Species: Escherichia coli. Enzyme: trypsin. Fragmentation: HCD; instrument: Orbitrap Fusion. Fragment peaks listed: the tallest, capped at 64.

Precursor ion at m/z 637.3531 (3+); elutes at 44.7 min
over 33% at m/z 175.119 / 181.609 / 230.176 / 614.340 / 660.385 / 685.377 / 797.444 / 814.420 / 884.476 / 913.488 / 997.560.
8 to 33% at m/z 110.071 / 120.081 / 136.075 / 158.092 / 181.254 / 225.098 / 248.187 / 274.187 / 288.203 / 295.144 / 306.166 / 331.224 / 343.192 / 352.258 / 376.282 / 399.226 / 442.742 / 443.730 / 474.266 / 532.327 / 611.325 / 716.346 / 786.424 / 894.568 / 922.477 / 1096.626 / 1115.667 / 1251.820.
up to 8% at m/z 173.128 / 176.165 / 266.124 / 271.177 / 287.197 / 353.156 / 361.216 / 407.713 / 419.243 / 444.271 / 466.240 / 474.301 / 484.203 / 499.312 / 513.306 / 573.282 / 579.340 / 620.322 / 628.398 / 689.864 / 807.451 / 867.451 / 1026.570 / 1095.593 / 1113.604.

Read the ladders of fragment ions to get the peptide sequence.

The precursor has m/z 637.3531 and charge 3+, which gives a neutral mass of 1909.037 Da.

From a start of water plus a proton (19.018), the y ions read from the C-terminal end:
y1 175.119: +156.101 = R
y2 288.203: +113.084 = L/I
y3 419.243: +131.040 = M
y4 532.327: +113.084 = L/I
y5 660.385: +128.058 = Q
y6 797.444: +137.059 = H
y7 884.476: +87.032 = S
y8 997.560: +113.084 = L/I
y9 1096.626: +99.066 = V
Remaining mass between the last y ion and MH+: 813.42 = an unread stretch

b-ion ladder, read starting at the N-terminus, from a single proton (1.007):
b1 331.224: +330.217 = T with the terminal +229.16
b3 499.312: +168.088 = a gap (could be A + P, in either order)
b4 614.340: +115.028 = D
b5 685.377: +71.037 = A
b6 814.420: +129.043 = E
b7 913.488: +99.068 = V
b8 1026.570: +113.082 = L/I
b9 1113.604: +87.034 = S

The steps fix [+229.1629]-T<168.088>DAEVLSHQLMLR, where a mass stands for residues that they leave open. Read L as L or I.

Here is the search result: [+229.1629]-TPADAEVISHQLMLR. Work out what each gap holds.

168.088 Da is PA, whose residues add up to 168.090.
Its calculated mass is 1909.029 Da, and the precursor gives 1909.037.

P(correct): 99%
Identified fragments:
110.071 → H immonium
158.092 → y1-NH3
175.119 → y1
225.098 → internal SH
266.124 → internal HQ
271.177 → y2-NH3
288.203 → y2
331.224 → b1
353.156 → internal SHQ
399.226 → y6++
419.243 → y3
442.742 → y7++
466.240 → internal ISHQ
484.203 → internal PADAE
499.312 → b3
532.327 → y4
614.340 → b4
660.385 → y5
685.377 → b5
689.864 → b11++
786.424 → a6
797.444 → y6
814.420 → b6
867.451 → y7-NH3
884.476 → y7
913.488 → b7
997.560 → y8
1026.570 → b8
1095.593 → b9-H2O
1096.626 → y9
1113.604 → b9